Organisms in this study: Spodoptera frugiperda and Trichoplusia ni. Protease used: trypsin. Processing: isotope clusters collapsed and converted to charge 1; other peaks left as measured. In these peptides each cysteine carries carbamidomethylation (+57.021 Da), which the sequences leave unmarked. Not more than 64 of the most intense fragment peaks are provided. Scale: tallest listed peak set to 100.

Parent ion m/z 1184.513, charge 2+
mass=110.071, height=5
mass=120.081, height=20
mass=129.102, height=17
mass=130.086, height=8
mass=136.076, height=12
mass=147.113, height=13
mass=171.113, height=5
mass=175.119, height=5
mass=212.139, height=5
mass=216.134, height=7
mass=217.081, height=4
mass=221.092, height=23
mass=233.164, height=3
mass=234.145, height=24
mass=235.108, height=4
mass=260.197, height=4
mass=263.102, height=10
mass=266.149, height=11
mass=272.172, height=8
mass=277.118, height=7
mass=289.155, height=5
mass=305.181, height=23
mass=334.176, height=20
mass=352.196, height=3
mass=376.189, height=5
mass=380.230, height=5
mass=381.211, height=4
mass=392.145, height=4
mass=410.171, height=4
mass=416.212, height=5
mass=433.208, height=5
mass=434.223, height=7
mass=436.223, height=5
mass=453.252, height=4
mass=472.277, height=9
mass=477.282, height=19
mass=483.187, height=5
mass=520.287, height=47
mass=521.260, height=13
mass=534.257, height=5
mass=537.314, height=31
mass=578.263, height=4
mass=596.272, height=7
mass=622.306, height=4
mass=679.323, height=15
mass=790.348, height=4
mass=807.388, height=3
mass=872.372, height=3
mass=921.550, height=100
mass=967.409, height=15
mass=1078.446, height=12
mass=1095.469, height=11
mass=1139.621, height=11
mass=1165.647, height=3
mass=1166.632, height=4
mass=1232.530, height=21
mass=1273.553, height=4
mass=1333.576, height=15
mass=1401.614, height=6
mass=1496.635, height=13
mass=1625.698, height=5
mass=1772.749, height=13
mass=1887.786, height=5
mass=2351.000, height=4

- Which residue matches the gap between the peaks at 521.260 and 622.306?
  gap=101.046; residue=threonine (T); residue mass=101.048

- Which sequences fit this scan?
  #1 YGLFDFEYTHQCQGTSEASK, near certain

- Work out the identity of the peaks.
  234.145 (y2), 221.092 (b2), 305.181 (y3), 1232.530 (y11), 120.081 (F immonium), 334.176 (b3), 129.102 (y1-H2O), 1333.576 (y12), 679.323 (y7), 967.409 (y9), 147.113 (y1), 1772.749 (y15), 1496.635 (y13), 521.260 (y5), 136.076 (Y immonium), 1078.446 (y10-NH3), 1095.469 (y10), 263.102 (int FD), 130.086 (y1-NH3), 596.272 (b5), 216.134 (y2-H2O), 434.223 (y4), 277.118 (int FE), 1401.614 (b11), 1887.786 (y16), 376.189 (int LFD), 110.071 (H immonium), 433.208 (int GLFD), 171.113 (int GL), 416.212 (y4-H2O), 1625.698 (y14), 790.348 (y8-NH3), 1273.553 (b10), 410.171 (int FDF), 392.145 (int DFE), 235.108 (int FD-CO), 217.081 (int SE), 622.306 (y6), 578.263 (b5-H2O), 872.372 (b7), 807.388 (y8)

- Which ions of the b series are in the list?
  b2, b3, b5, b7, b10 and b11.

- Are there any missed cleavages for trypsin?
  No missed cleavages.

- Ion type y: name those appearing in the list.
  y1, y2, y3, y4, y5, y6, y7, y8, y9, y10, y11, y12, y13, y14, y15 and y16.

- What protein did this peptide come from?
  SFRICE_013406 (SFRICE_013406, A0A2H1WEN9, Spodoptera frugiperda), residues 69 to 88; it is shared, with other genes numbering 1.